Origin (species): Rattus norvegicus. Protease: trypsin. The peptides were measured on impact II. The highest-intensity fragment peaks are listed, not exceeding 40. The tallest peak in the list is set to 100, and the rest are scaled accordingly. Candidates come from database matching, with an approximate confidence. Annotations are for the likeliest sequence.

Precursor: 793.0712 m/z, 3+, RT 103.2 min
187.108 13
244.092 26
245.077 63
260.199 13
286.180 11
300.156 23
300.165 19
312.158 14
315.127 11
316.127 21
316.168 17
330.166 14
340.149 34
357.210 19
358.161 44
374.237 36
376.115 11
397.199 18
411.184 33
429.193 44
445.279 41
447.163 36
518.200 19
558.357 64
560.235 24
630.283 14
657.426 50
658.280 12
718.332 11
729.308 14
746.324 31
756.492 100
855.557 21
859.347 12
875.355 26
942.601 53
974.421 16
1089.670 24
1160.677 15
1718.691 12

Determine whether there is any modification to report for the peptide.
Negative.

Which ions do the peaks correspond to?
260.199: y2 +IK | 374.237: y3 +N | 445.279: y4 +A | 558.357: y5 +L | 657.426: y6 +V | 756.492: y7 +V | 855.557: y8 +V | 942.601: y9 +S | 1089.670: y10 +F | 1160.677: y11 +A | 245.077: b2 +ED | 358.161: b3 +I | 429.193: b4 +A | 560.235: b5 +M | 746.324: b6 +W | 875.355: b7 +E | 974.421: b8 +V | 357.210: y3-NH3 | 340.149: b3-H2O | 411.184: b4-H2O | 330.166: a3 | 187.108: internal SV | 244.092: internal NE | 300.156: internal DIA | 315.127: internal NEA | 316.127: internal WE | 316.168: internal IAM

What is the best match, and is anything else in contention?
1) EDIAMWEVNEAFSVVVLANIK: 0.99

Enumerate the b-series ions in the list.
b2, b3, b4, b5, b6, b7 and b8.